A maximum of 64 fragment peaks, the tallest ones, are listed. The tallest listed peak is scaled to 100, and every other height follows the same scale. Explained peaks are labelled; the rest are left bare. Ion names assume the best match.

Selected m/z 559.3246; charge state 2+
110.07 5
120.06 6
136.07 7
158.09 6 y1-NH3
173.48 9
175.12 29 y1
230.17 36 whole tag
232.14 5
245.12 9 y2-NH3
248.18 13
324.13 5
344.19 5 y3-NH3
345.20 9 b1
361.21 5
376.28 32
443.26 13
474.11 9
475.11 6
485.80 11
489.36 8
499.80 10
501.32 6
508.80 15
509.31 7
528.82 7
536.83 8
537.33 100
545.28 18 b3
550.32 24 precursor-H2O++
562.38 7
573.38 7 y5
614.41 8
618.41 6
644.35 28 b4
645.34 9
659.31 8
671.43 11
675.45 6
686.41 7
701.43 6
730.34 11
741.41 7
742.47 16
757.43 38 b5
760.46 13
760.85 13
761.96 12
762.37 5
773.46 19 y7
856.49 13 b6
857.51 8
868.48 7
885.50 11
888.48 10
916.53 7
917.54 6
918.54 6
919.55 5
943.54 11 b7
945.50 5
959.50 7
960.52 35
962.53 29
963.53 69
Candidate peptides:
#1 [+229.1629]-DAEVLVSR - high
PTMs: a TMT 6/10/11-plex tag on the N-terminus
Theoretical neutral mass: 1116.6342 Da
Error: +0.4 ppm
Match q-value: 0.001
Residues whose order the peaks leave open: A2-E3

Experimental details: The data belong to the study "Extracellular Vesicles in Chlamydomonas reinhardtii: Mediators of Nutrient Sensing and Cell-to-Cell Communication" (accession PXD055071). Derived from Chlamydomonas reinhardtii. Recorded for this sample: material: extracellular vesicles from culture medium. The peptides result from digestion with trypsin. Peptides were fragmented with HCD and the spectra were recorded on Orbitrap Fusion.